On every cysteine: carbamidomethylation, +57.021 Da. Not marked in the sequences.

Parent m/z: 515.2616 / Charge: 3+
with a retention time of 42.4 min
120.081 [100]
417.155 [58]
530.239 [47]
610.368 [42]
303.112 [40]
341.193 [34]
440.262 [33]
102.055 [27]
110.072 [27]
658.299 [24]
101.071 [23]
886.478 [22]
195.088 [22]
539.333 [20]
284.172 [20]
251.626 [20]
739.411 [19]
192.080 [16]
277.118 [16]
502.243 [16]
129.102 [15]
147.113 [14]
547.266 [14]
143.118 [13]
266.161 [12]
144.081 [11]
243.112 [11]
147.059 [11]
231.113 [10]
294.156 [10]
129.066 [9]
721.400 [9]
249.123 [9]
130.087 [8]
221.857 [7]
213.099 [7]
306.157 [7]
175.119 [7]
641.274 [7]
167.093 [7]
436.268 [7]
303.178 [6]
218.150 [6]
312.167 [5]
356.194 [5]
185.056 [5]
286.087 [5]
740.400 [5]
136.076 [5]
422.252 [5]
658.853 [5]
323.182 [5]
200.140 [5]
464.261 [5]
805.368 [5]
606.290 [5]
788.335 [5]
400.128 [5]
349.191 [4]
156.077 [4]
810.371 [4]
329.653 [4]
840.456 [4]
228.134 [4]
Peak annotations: 147.113 [y(1)]; 284.172 [y(2)]; 341.193 [y(3)]; 440.262 [y(4)]; 539.333 [y(5)]; 610.368 [y(6)]; 739.411 [y(7)]; 886.478 [y(8)]; 303.112 [b(2)]; 417.155 [b(3)]; 530.239 [b(4)]; 658.299 [b(5)]; 805.368 [b(6)]; 129.102 [y(1)-H2O]; 130.087 [y(1)-NH3]; 266.161 [y(2)-H2O]; 323.182 [y(3)-H2O]; 422.252 [y(4)-H2O]; 721.400 [y(7)-H2O]; 286.087 [b(2)-NH3]; 400.128 [b(3)-NH3]; 641.274 [b(5)-NH3]; 788.335 [b(6)-NH3]; 147.059 [a(1)]; 502.243 [a(4)]; 167.093 [int(GH-CO)]; 195.088 [int(GH)]; 200.140 [int(NI-CO)]; 228.134 [int(NI)]; 249.123 [int(FE-CO)]; 277.118 [int(FE)]; 294.156 [int(VGH)]; 356.194 [int(QNI)]; 101.071 [imm Q]; 102.055 [imm E]; 110.072 [imm H]; 120.081 [imm F]
Candidate sequences:
* [Carbamyl]-MQNIQFEAVVGHK [0.99]
Modifications: carbamylation on the N-terminus | Elemental formula: C67H106N20O20S | Theoretical neutral mass: 1542.7613 Da | Bonds covered: 11 of 12 | Order taken from the database: M1-Q2

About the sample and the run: Sample organism: Homo sapiens. Conditions of this sample: material: liver tissue; method: LC-MS/MS, Q Exactive HF. Digestion protease: trypsin. Fragmentation by HCD.